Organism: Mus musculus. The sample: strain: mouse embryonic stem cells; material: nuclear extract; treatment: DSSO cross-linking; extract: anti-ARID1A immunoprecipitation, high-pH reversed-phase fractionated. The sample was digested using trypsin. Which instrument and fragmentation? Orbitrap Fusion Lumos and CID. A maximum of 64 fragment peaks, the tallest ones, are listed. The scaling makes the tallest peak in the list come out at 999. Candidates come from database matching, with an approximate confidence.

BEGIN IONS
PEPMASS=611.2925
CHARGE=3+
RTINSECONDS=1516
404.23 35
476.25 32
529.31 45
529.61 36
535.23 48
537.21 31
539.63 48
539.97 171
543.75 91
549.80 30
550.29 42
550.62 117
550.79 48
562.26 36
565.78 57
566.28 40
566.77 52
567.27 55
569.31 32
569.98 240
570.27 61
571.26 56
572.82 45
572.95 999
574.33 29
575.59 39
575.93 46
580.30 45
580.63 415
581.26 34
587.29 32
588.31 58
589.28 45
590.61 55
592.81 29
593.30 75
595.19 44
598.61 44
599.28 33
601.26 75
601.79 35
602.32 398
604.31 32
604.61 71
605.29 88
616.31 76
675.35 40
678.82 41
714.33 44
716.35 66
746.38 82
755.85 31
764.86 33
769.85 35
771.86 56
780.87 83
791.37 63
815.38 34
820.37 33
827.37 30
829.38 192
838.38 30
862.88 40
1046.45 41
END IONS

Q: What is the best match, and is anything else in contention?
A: {"DREAEREAEAAQATER": "very high, 99%"}

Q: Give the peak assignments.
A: 476.25 y4; 535.23 b9-NH3²⁺; 543.75 b9²⁺; 572.95 y15³⁺; 587.29 y5-NH3; 601.26 b5; 604.31 y5; 605.29 precursor-H2O³⁺; 616.31 y11²⁺; 675.35 y6; 678.82 b12²⁺; 714.33 b13²⁺; 716.35 y13²⁺; 746.38 y7; 755.85 b14-H2O²⁺; 764.86 b14²⁺; 771.86 y14-H2O²⁺; 780.87 y14²⁺; 820.37 b15-H2O²⁺; 829.38 b15²⁺